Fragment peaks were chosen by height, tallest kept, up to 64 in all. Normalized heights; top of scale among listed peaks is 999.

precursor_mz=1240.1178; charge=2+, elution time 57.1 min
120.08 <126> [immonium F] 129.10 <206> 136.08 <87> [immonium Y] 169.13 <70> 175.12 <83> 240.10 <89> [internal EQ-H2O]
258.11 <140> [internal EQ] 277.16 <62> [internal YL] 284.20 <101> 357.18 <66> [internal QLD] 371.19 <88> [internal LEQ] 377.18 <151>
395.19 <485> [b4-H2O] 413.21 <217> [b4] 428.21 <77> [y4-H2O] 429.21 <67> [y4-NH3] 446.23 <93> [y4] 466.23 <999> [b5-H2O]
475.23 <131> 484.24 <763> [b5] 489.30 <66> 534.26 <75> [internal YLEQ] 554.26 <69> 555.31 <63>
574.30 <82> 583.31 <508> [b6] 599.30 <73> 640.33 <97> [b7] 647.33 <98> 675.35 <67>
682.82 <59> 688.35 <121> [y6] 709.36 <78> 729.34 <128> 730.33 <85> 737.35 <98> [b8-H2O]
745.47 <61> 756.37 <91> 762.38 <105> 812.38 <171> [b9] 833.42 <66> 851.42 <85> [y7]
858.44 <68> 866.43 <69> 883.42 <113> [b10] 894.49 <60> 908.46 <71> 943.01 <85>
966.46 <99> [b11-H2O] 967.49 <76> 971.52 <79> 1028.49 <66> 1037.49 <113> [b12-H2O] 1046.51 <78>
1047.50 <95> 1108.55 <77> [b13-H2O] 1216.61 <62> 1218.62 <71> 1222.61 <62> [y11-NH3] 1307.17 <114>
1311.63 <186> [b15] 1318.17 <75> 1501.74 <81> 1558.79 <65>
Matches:
* (-17.03)-QVTTAVGDGATAANAAFVYLEQLDA: fairly confident
PTMs: cyclisation to pyroglutamate on the N-terminus | Molecular formula: C109H167N27O39 | Mass error: +11.9 ppm | Cleavages seen: 10 of 24 | Protein match: Thioredoxin-disulfide reductase (trxB-2, Q72B02) | Neutral mass: 2478.221 Da

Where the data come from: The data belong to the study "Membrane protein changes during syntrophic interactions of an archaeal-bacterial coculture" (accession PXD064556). Organisms in this study: Nitratidesulfovibrio vulgaris str. Hildenborough and Methanococcus maripaludis S2. Experimental condition: material: whole cells; medium: CCMA medium, anaerobic, 37 °C; time: stationary phase. The proteins had been digested by trypsin. These are HCD spectra acquired on Orbitrap Exploris 480.